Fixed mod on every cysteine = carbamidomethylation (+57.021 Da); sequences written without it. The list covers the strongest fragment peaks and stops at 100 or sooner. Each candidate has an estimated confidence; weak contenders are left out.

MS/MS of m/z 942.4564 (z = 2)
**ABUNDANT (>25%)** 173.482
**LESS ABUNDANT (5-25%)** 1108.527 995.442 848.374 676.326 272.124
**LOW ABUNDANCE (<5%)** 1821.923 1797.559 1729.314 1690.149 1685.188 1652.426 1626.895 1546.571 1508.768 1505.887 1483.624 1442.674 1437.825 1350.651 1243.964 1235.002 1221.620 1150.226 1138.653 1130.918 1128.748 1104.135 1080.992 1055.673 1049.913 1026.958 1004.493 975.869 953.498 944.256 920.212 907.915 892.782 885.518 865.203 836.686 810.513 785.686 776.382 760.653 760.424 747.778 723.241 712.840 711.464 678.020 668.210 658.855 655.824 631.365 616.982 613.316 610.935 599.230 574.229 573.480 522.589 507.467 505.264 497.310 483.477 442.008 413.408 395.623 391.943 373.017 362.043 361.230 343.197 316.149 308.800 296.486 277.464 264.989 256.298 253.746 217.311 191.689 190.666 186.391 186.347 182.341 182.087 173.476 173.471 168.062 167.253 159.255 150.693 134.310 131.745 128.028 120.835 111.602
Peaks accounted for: 676.326: y6 | 848.374: y8 | 995.442: y9 | 1108.527: y10 | 1221.620: y11 | 1350.651: y12 | 272.124: b3 | 776.382: b7
ID: EAAVYELIFGDADESVR
Confidence: probable, 90%
Chemical formula: C83H126N20O30
Mass error: +1.8 ppm
Matched intensity: 15%
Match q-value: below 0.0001
Protein: Inositol polyphosphate multikinase (CHLRE_12g555450v5, A8IYR0)
Measured neutral mass: 1882.898 Da
Order not shown by the fragments: E1-A3, V4-Y5, G10-D11, A12-R17

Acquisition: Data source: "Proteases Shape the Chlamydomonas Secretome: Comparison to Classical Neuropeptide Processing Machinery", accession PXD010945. The sample analysed here came from Chlamydomonas reinhardtii. Sample conditions: material: soluble secretome of mating gametes; extract: SDS-PAGE gel slice, tryptic digest. enzyme=trypsin. Peptides were fragmented with HCD and the spectra were recorded on Orbitrap Fusion.